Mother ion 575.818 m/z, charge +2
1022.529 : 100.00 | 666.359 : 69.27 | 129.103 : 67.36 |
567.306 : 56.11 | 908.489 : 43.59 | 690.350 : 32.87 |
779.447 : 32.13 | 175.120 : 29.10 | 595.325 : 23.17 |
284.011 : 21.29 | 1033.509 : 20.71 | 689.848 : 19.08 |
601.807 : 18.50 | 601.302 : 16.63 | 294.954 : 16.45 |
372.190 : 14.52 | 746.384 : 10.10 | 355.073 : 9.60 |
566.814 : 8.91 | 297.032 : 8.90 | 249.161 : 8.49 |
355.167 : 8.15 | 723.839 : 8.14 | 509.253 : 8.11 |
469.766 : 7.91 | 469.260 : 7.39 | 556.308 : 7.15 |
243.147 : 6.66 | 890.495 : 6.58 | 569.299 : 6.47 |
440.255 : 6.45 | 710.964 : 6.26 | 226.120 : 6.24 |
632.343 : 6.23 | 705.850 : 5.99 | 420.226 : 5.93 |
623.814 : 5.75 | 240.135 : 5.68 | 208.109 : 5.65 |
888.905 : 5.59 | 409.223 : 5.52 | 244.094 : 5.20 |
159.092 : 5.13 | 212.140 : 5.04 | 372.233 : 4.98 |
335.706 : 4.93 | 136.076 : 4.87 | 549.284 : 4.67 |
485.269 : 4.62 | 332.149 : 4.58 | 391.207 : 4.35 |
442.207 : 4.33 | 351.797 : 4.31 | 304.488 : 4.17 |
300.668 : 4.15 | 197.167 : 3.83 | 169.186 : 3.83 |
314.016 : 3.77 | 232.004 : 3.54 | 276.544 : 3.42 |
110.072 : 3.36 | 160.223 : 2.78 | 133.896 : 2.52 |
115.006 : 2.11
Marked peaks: 175.12 is y1 +R, 409.22 is y3 +AY, 595.33 is y5 +SV, 666.36 is y6 +A, 779.45 is y7 +I, 908.49 is y8 +E, 1022.53 is y9 +N, 243.15 is b2 +KN, 372.19 is b3 +E, 485.27 is b4 +I, 556.31 is b5 +A, 226.12 is b2-17, 355.17 is b3-17, 566.81 is p-18^2, 567.31 is p-17^2, 244.09 is int. NE, 136.08 is Imm-Y
Matches:
1) KNEIASVAYR [very high]
Mods: none
Formula: C50H83N15O16
Backbone bonds with an ion: 7 of 9
Protein's organism: Homo sapiens
Measured neutral mass: 1149.621 Da

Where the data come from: Organism of origin: Homo sapiens. The fragmentation method was HCD.